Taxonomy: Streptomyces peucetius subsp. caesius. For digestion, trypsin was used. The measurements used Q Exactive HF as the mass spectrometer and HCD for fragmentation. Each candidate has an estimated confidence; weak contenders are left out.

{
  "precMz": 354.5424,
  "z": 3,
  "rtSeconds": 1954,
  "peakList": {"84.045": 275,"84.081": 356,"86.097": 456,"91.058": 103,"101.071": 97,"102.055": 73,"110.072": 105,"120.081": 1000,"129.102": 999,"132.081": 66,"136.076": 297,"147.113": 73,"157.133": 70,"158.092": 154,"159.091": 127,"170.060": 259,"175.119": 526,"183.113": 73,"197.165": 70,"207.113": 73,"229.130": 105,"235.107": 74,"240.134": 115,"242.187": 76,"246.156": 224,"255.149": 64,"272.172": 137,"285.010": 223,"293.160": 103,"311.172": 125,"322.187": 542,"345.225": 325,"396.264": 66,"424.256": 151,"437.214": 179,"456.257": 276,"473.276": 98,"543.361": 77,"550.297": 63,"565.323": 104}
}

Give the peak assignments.
84.05	immonium E-H2O
84.08	immonium K-NH3
86.10	immonium L/I
101.07	immonium Q
102.06	a1+
120.08	immonium F
158.09	y1-NH3+
175.12	y1+
229.13	y2-NH3+
240.13	b2-H2O+
246.16	y2+
311.17	b3-H2O+
345.23	y3+
424.26	b4-H2O+
456.26	y4-NH3+
473.28	y4+

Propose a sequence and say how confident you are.
* EKALFQVAR [99%]

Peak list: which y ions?
y1, y2, y3 and y4.

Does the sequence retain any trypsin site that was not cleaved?
1, namely after K2.

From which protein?
Small ribosomal subunit protein uS4 (rpsD, A0ABY6I291), residues 147 to 155.